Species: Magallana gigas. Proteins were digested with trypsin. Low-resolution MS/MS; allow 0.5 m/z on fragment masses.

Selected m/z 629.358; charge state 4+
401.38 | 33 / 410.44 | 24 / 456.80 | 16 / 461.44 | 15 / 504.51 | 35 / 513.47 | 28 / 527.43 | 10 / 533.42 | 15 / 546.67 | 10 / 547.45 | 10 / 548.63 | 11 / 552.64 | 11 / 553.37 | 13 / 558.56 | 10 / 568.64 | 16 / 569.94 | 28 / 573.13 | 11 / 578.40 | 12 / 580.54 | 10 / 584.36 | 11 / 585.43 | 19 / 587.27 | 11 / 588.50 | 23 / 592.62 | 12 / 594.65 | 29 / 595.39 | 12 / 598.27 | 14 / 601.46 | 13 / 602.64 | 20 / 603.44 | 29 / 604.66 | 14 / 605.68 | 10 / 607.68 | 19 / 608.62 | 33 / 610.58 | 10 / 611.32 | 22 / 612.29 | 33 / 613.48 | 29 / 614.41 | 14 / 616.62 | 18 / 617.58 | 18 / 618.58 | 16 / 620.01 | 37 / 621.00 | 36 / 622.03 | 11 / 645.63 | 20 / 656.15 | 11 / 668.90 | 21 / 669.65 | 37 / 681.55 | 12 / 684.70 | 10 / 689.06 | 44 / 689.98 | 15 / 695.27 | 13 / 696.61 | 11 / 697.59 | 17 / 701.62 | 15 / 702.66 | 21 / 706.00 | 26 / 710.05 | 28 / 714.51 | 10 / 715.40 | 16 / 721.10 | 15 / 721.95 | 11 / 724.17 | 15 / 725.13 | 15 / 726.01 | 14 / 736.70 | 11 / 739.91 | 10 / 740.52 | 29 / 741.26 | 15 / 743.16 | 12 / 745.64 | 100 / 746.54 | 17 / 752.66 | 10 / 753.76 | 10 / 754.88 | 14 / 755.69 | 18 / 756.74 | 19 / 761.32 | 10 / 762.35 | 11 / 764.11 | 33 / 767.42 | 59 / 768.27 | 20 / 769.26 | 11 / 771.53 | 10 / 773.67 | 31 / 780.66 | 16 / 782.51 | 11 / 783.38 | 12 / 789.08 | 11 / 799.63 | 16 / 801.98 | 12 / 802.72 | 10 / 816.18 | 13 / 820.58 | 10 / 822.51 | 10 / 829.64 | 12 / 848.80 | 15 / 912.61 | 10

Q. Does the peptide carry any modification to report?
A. No modification to report.

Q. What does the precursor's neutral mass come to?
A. 2513.403 Da, obtained as 4 × (m/z − 1.00728).

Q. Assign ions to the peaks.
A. {"y5+": 585.43, "y11++": 588.50, "y13++": 689.06, "y14++": 745.64, "b8+": 912.61}

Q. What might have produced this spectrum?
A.
* SLRLPMLTIISNAGLDPHPIVEK 99%

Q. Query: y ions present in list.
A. y5, y11, y13 and y14.

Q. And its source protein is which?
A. Heat shock protein 60 (A0A8W8MC43), residues 468 to 490; the same sequence is also encoded elsewhere (other genes: 4).

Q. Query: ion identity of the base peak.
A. The ion y14++ accounts for m/z 745.64: the last 14 residues (ISNAGLDPHPIVEK), charge 2+.

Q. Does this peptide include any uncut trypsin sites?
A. 1 (after R3).